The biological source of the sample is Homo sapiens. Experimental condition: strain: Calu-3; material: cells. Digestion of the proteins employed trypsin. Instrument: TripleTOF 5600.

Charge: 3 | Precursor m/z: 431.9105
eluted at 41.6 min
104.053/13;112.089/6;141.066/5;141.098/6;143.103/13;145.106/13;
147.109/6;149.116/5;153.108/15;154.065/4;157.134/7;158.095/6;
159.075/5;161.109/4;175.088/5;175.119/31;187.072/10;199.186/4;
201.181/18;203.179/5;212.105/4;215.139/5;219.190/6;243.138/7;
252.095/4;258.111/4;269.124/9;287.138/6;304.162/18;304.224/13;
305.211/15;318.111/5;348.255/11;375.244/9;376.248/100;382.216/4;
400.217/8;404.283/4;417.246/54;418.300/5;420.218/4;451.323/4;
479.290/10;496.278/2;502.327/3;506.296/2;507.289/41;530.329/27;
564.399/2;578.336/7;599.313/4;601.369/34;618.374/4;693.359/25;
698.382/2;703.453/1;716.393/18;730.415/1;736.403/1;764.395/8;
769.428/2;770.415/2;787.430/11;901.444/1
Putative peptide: [iTRAQ8plex]-AMADALLER (prob. 0.99)
Precursor mass error: +2.4 ppm
Share of listed intensity explained: 68%
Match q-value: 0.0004
From protein: Serine hydroxymethyltransferase, mitochondrial (SHMT2, P34897)
Location: 360-368
Stretches of unproven order: none
Annotated peaks:
mz,ion
104.053,imm M
112.089,imm R-NH3
158.095,y1-NH3+
159.075,internal-AD-CO
175.119,y1+
187.072,internal-AD
287.138,y2-NH3+
304.162,y2+
305.211,tag ion
318.111,internal-MAD
348.255,a1+
376.248,b1+
400.217,y3-NH3+
417.246,y3+
479.290,a2+
507.289,b2+
530.329,y4+
601.369,y5+
693.359,b4+
698.382,y6-H2O+
716.393,y6+
764.395,b5+
769.428,y7-H2O+
787.430,y7+
901.444,y8-NH3+